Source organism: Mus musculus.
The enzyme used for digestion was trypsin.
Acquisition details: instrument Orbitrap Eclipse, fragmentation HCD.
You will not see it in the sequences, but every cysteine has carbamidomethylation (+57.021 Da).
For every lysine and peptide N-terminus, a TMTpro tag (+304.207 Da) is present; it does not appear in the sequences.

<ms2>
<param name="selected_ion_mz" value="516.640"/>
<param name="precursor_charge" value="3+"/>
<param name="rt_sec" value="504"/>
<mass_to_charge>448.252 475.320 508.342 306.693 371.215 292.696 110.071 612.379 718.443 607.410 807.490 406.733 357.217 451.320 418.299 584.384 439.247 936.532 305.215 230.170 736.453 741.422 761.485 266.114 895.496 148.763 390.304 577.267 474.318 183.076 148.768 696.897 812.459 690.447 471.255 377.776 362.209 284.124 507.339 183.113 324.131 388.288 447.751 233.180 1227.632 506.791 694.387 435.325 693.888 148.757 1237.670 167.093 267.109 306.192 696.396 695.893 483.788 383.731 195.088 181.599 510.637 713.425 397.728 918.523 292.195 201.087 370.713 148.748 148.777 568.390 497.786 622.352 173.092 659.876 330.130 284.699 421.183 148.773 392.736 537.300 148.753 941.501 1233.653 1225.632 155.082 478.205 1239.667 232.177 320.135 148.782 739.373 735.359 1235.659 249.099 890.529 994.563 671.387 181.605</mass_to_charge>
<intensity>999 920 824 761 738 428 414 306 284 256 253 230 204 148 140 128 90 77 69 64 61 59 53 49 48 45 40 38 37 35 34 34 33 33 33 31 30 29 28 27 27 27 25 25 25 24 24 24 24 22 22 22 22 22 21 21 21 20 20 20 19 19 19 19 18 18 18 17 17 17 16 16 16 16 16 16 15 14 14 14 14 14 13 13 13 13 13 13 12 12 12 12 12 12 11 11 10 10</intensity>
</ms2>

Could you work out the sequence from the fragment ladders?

With a charge of 3+, the precursor at m/z 516.640 amounts to 1546.898 Da as a neutral molecule.

y-ion series, C-terminus onward, starting at 19.018 (water plus a proton):
y1 451.320: +432.302 = K(+304.21)
y2 508.342: +57.022 = G
y3 607.410: +99.068 = V
y4 736.453: +129.043 = a gap consistent with E
y5 807.490: +71.037 = A
y6 936.532: +129.042 = E
The whole peptide (MH+) lies 611.37 above the last y ion, matching residues not identified by this step

b ladder (N-terminus first), start = proton (1.007):
b1 418.299: +417.292 = L/I with the terminal +304.21
b2 475.320: +57.021 = G
b3 612.379: +137.059 = H
b4 741.422: +129.043 = E
b5 812.459: +71.037 = A
b6 941.501: +129.042 = a gap consistent with E
MH+ - H2O - last b ion: 588.39 = a mass that would fit K(+304.21) + R

The steps fix LGHEA<129.042>VGK, where a mass stands for residues that they leave open. Mass does not tell L from I, so L stands for either.

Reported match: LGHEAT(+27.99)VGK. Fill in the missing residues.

T(+27.99) weighs 129.043, for the gap of 129.042.
Its calculated mass is 1546.896 Da, and the precursor gives 1546.898.

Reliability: highly likely
Annotated peaks: 451.320 -> y1, 508.342 -> y2, 607.410 -> y3, 736.453 -> y4, 807.490 -> y5, 936.532 -> y6, 537.300 -> y7(2+), 418.299 -> b1, 475.320 -> b2, 612.379 -> b3, 306.693 -> b3(2+), 741.422 -> b4, 371.215 -> b4(2+), 812.459 -> b5, 406.733 -> b5(2+), 941.501 -> b6, 471.255 -> b6(2+), 718.443 -> y4-H2O, 918.523 -> y6-H2O, 362.209 -> b4-H2O(2+), 397.728 -> b5-H2O(2+), 390.304 -> a1, 584.384 -> a3, 713.425 -> a4, 510.637 -> precursor-H2O(3+), 167.093 -> GH-CO internal, 173.092 -> EA-CO internal, 183.076 -> EA-H2O internal, 195.088 -> GH internal, 201.087 -> EA internal, 249.099 -> HE-H2O internal, 267.109 -> HE internal, 324.131 -> GHE internal, 330.130 -> EAT(+27.99) internal, 110.071 -> immonium H, 305.215 -> whole tag